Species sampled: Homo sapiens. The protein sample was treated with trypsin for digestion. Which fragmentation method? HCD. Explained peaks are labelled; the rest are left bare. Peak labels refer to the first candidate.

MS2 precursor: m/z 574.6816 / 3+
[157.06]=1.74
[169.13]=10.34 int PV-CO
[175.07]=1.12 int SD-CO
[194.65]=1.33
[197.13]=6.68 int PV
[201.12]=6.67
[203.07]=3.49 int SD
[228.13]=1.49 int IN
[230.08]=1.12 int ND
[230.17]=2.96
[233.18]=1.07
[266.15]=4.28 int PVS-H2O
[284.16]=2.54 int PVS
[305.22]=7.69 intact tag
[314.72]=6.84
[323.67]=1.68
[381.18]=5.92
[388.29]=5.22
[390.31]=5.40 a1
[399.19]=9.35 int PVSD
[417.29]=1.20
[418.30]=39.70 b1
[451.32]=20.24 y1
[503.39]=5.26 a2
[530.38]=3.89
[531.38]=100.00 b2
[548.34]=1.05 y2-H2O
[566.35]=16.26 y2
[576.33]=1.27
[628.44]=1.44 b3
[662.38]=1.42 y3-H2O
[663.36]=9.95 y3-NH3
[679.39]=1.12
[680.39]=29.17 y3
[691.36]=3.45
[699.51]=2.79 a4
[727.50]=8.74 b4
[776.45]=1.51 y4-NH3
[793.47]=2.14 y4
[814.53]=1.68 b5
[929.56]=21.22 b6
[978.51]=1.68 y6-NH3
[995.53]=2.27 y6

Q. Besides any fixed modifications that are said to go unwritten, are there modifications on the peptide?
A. Yes, list a TMTpro tag on the N-terminus and a TMTpro tag on K10.

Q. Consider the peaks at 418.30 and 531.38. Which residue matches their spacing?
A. That is a gap of 113.08, so it matches leucine or isoleucine (L/I) (residue mass 113.08).

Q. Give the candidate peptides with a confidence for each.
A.
  [+304.2071]-LIPVSDINDK[+304.2071], almost certain

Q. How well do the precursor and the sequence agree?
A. The m/z should be 574.6813 in theory, so the error is +0.5 ppm.